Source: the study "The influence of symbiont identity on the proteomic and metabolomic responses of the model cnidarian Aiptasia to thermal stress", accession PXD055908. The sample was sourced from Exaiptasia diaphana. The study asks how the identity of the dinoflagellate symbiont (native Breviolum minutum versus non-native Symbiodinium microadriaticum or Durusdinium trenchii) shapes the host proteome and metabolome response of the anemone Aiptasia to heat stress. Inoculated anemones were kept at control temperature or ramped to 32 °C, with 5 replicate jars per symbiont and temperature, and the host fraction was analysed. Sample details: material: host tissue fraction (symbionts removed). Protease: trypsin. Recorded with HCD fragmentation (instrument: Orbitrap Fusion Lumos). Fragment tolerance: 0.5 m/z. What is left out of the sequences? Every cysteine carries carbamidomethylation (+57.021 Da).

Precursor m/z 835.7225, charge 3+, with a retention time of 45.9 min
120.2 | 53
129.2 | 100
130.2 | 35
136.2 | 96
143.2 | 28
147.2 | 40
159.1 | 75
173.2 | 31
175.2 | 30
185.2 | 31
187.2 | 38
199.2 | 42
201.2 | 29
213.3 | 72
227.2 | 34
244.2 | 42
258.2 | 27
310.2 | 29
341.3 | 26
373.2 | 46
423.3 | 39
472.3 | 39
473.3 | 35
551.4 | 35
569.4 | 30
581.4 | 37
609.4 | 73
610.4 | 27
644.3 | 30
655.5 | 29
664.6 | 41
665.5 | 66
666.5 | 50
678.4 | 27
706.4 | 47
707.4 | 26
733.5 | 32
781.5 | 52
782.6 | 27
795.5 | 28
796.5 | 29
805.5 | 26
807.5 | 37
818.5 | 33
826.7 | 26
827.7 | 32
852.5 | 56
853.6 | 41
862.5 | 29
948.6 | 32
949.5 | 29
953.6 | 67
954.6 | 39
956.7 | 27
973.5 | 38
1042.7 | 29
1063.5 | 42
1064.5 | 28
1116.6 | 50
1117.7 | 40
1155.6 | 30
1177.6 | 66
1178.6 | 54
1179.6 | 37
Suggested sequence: GEWVHPEIDNPDYTADDKLYK
Reliability: near certain, 99%
Alternative assignments: nothing close
Modifications: none
Calculated monoisotopic mass: 2504.1496 Da
Matched intensity: 53%
Bonds covered: 17 of 20
Observed mass: 2504.146 Da
Fragment ions:
y1: 147.2
y2: 310.2
y3: 423.3
y4: 551.4
y5: 666.5
y6: 781.5
y7: 852.5
y8: 953.6
y9: 1116.6
b2: 187.2
b3: 373.2
b4: 472.3
b5: 609.4
b6: 706.4
b8: 948.6
b9: 1063.5
b10: 1177.6
b14^2+: 827.7
y1-H2O: 129.2
a6: 678.4
imm Y: 136.2
imm W: 159.1
b5 isotope: 610.4
b6 isotope: 707.4
y6 isotope: 782.6
y8 isotope: 954.6
b9 isotope: 1064.5
y9 isotope: 1117.7
b10 isotope: 1178.6